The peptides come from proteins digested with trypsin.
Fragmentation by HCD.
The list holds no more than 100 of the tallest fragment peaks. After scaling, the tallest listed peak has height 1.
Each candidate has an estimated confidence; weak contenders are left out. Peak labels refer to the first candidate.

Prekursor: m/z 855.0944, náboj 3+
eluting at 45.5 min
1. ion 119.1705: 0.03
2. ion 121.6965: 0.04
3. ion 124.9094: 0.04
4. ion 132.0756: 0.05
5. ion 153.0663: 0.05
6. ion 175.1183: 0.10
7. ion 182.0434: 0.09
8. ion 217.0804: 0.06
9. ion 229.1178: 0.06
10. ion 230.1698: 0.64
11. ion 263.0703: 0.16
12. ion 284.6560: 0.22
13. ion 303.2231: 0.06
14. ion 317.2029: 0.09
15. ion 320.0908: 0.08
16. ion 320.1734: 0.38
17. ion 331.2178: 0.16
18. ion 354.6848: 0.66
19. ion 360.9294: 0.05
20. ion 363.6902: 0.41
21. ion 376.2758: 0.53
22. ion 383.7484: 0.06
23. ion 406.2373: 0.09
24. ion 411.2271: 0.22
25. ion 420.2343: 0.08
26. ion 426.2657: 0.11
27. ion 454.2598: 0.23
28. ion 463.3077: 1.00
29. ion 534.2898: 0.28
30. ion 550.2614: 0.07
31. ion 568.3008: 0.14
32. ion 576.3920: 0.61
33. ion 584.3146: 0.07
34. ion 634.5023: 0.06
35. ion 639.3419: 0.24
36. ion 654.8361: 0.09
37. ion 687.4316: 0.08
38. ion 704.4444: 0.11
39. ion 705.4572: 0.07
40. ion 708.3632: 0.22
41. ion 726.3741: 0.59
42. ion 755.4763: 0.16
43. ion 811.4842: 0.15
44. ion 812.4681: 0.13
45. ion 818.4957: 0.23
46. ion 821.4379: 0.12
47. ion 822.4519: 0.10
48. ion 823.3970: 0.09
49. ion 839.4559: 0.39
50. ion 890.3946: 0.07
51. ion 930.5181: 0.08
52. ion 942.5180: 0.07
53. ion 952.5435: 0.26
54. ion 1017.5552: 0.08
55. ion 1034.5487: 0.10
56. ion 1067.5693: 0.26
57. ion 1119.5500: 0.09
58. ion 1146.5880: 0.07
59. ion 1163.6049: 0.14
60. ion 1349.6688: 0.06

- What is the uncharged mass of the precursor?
  Applying (m/z − 1.00728) × 3 yields 2562.261 Da.

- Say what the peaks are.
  {"376.2758": "y1 +K[TMT6plex]", "463.3077": "y2 +S", "576.3920": "y3 +L", "704.4444": "y4 +Q", "818.4957": "y5 +N", "1163.6049": "y8 +ESE", "1349.6688": "y10 +GE", "317.2029": "b1 +[TMT6plex]-S", "454.2598": "b2 +H", "568.3008": "b3 +N", "284.6560": "b3²⁺", "639.3419": "b4 +A", "320.1734": "b4²⁺", "726.3741": "b5 +S", "363.6902": "b5²⁺", "839.4559": "b6 +I", "420.2343": "b6²⁺", "952.5435": "b7 +I", "1067.5693": "b8 +D", "534.2898": "b8²⁺", "687.4316": "y4-NH3", "930.5181": "y6-NH3", "1017.5552": "y7-NH3", "1146.5880": "y8-NH3", "708.3632": "b5-H2O", "354.6848": "b5-H2O²⁺", "821.4379": "b6-H2O", "411.2271": "b6-H2O²⁺", "426.2657": "a2", "217.0804": "int ES", "229.1178": "int ID", "263.0703": "int DM[Oxidation]", "320.0908": "int DM[Oxidation]G", "230.1698": "whole tag"}

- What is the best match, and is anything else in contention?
  [TMT6plex]-SHNASIIDM[Oxidation]GEESENQLSK[TMT6plex] (prob. 99%)

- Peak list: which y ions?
  y1, y2, y3, y4, y5, y8 and y10.